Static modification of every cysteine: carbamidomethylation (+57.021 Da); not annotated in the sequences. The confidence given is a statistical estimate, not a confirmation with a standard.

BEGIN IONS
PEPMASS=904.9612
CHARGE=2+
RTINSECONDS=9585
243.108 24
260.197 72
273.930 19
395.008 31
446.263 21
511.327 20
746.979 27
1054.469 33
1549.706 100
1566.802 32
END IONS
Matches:
#1 NQGGLGDINYPLVADLK with a sodium ion in place of a proton (+21.982 Da) (unlocalised) | 0.40
Explained peaks: {"b2": 243.108, "y2": 260.197, "y4": 446.263, "b10": 1054.469, "b15": 1549.706, "y15": 1566.802}

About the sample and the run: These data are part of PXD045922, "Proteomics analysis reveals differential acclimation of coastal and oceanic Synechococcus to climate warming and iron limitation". Sample conditions: organism: Synechococcus sp; material: cells; medium: Aquil synthetic seawater. Protein digestion was performed with trypsin. The spectra were recorded on Q Exactive.